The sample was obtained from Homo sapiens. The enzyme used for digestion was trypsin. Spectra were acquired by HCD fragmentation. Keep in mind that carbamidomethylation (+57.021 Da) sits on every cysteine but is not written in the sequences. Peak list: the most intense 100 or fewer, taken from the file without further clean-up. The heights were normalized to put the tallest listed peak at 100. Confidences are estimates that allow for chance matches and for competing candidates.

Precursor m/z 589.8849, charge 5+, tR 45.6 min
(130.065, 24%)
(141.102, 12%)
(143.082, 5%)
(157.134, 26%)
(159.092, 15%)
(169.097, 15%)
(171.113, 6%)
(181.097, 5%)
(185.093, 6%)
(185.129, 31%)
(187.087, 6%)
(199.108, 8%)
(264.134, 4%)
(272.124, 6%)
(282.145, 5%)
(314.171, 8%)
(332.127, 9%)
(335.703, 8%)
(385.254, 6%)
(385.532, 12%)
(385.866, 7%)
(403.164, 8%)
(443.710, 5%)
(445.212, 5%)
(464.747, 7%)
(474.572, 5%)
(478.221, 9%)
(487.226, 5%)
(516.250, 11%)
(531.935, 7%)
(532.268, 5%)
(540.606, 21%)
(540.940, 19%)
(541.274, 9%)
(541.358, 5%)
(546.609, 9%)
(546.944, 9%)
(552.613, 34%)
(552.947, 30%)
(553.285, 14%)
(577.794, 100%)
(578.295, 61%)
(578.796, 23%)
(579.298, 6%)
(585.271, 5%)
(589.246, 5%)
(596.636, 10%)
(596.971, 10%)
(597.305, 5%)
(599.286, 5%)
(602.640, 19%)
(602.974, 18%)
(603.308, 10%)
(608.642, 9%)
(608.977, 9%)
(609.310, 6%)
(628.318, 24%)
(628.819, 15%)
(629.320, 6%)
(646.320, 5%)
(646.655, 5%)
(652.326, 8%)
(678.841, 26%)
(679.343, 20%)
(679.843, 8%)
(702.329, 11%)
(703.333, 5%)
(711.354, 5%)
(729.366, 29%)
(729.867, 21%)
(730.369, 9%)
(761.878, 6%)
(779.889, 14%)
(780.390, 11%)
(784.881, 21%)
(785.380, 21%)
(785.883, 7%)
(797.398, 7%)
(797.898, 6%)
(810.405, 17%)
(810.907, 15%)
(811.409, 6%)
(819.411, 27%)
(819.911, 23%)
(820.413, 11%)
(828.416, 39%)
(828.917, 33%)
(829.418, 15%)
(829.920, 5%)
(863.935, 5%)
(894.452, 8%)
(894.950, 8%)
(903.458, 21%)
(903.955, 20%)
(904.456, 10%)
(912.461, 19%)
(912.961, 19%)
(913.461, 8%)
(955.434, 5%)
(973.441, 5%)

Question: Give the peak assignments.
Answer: 385.254 = y3 +PLR | 541.358 = y4 +R | 335.703 = y5++ +E | 464.747 = y7++ +EE | 577.794 = y9++ +PE | 385.532 = y9+++ | 628.318 = y10++ +T | 678.841 = y11++ +T | 729.366 = y12++ +T | 779.889 = y13++ +T | 828.416 = y14++ +P | 552.613 = y14+++ | 863.935 = y15++ +A | 912.461 = y16++ +P | 608.642 = y16+++ | 652.326 = y17+++ +M | 185.129 = b2 +LA | 314.171 = b3 +E | 445.212 = b4 +M | 516.250 = b5 +A | 702.329 = b6 +W | 819.411 = y14-H2O++ | 903.458 = y16-H2O++ | 973.441 = b9-H2O | 157.134 = a2 | 141.102 = internal PA-CO | 169.097 = internal PA | 171.113 = internal PT-CO | 181.097 = internal PT-H2O | 199.108 = internal PT | 332.127 = internal AEM | 403.164 = internal AEMA | 159.092 = W immonium | 385.866 = y9+++ isotope | 552.947 = y14+++ isotope | 553.285 = y14+++ 2nd isotope | 578.295 = y9++ isotope | 578.796 = y9++ 2nd isotope | 579.298 = y9++ 3rd isotope | 608.977 = y16+++ isotope | 609.310 = y16+++ 2nd isotope | 628.819 = y10++ isotope | 629.320 = y10++ 2nd isotope | 679.343 = y11++ isotope | 679.843 = y11++ 2nd isotope | 703.333 = b6 isotope | 729.867 = y12++ isotope | 730.369 = y12++ 2nd isotope | 780.390 = y13++ isotope | 819.911 = y14-H2O++ isotope | 820.413 = y14-H2O++ 2nd isotope | 828.917 = y14++ isotope | 829.418 = y14++ 2nd isotope | 829.920 = y14++ 3rd isotope | 903.955 = y16-H2O++ isotope | 904.456 = y16-H2O++ 2nd isotope | 912.961 = y16++ isotope | 913.461 = y16++ 2nd isotope

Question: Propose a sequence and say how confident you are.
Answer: LAEMAWTTSMPAPTTTTPEEEERPLR - 99%

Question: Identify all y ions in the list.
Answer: y3, y4, y5, y7, y9, y10, y11, y12, y13, y14, y15, y16 and y17.

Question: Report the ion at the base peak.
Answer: m/z 577.794 is due to y9++, that is, the last 9 residues (PEEEERPLR), charge 2+.

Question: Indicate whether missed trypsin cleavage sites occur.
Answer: No missed cleavages.

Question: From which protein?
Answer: Soluble scavenger receptor cysteine-rich domain-containing protein SSC5D (SSC5D, A1L4H1), residues 1545 to 1570.